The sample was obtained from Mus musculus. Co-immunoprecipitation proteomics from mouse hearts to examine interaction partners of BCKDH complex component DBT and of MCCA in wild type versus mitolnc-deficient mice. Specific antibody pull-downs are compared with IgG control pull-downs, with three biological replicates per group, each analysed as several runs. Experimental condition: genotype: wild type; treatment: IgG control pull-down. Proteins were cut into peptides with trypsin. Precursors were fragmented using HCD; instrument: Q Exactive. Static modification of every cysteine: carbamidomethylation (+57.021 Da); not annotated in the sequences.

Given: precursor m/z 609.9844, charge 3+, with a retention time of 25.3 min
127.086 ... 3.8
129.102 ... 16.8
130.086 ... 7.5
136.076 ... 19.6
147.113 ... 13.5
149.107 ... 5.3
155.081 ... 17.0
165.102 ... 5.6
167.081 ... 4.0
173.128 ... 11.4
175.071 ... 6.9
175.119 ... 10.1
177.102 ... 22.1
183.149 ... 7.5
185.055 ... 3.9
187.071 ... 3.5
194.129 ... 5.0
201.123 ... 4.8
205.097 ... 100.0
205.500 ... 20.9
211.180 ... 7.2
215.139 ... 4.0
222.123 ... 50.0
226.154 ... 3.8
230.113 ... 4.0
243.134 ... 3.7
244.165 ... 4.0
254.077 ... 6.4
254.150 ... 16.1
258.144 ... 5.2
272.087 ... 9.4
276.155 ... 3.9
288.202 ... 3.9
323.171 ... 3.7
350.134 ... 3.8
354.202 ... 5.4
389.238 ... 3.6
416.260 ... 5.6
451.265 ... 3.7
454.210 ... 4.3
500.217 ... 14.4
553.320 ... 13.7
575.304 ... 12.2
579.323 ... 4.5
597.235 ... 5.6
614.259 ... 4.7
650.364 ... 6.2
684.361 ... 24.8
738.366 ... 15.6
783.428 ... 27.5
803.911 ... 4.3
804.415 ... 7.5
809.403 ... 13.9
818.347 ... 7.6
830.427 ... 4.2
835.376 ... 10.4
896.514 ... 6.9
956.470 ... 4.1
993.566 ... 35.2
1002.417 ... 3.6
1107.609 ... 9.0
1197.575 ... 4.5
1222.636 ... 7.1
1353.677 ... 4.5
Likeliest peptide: none found